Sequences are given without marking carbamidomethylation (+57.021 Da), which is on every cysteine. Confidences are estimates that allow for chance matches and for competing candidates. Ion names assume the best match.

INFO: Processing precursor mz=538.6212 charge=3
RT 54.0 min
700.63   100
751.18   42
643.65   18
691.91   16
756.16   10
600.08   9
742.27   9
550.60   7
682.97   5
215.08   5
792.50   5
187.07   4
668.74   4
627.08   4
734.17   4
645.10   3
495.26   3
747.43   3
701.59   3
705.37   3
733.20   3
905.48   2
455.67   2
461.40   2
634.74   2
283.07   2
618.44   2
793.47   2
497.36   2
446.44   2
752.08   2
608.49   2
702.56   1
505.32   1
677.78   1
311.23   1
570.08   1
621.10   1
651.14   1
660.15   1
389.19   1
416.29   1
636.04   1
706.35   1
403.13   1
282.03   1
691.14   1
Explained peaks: a2 (187.07), b2 (215.08), y10^2 (550.60), y11^2 (600.08), y12^2 (643.65), y13^2 (700.63), y6 (705.37), y6+i (706.35), b14^2 (734.17), y14-H2O^2 or y14-NH3^2 (742.27), y14^2 (751.18), y7 (792.50), y7+i (793.47), y8 (905.48)
Ranked matches:
1. ITNSVGHLSSTKIQE, probability 99%
Modified residues: none | Theoretical neutral mass: 1612.8420 Da | Mass error: -0.2 ppm | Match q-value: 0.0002 | Taxon: Schizosaccharomyces pombe | Measured neutral mass: 1612.842 Da | Order not shown by the fragments: G6-H7, S10-Q14

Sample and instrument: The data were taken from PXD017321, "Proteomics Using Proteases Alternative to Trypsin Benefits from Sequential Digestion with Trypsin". Source species: Schizosaccharomyces pombe OY26. The study compares proteases alternative to trypsin (elastase, AspN, GluC, chymotrypsin, proteinase K), alone or in sequential digestion with trypsin, for protein identification and sequence coverage in fission yeast whole cell lysates. The runs deposited here are replicate digests of one lysate with AspN or GluC. Experimental condition: strain: oy26; material: whole cell lysate; extract: in-gel digest with GluC. Proteolytic enzyme: Glu-C. Measured on LTQ Orbitrap Elite (CID). Fragment m/z values are accurate only to about 0.5.